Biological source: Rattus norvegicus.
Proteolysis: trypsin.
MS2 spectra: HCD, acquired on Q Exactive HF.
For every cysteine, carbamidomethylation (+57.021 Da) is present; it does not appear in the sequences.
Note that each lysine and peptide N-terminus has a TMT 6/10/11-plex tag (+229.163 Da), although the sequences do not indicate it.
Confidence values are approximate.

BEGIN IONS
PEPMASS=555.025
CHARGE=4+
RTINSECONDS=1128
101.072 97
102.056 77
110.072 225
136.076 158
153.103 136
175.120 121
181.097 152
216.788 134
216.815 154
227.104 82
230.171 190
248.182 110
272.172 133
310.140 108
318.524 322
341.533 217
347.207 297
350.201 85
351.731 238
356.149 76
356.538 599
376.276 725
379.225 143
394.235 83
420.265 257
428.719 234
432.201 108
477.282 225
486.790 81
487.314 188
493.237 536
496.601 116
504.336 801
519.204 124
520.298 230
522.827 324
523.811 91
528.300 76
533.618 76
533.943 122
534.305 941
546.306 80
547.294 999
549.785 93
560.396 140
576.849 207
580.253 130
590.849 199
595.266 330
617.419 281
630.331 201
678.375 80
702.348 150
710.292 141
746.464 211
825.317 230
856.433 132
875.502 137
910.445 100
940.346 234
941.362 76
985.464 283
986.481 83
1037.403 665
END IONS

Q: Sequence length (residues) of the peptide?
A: 14 residues.

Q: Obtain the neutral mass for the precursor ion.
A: 2216.071 Da, which is the difference m/z − 1.00728 multiplied by 4.

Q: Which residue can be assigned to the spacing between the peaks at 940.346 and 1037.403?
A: A difference of 97.057 is observed; it matches proline (P), residue mass 97.053.

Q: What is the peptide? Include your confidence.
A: KDHNNLPDDDYCPR
Chance of being right: 0.99
Next best: none

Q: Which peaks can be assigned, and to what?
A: y1 = 175.120 | y2 = 272.172 | y3 = 432.201 | y4 = 595.266 | y5 = 710.292 | y6 = 825.317 | y7 = 940.346 | y8 = 1037.403 | y8++ = 519.204 | b2++ = 351.731 | b3++ = 420.265 | b4++ = 477.282 | b4+++ = 318.524 | b5++ = 534.305 | b5+++ = 356.538 | b6++ = 590.849 | b6+++ = 394.235 | H immonium = 110.072 | Y immonium = 136.076 | whole tag = 230.171

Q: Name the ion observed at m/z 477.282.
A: m/z 477.282 is due to b4++, that is, the first 4 residues (KDHN), charge 2+.

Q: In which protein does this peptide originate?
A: Tyrosine-protein kinase BAZ1B (Baz1b, A6J0E2), residues 940 to 953.

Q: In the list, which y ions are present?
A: y1, y2, y3, y4, y5, y6, y7 and y8.

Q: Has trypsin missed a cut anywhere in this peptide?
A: 1 skipped, after K1.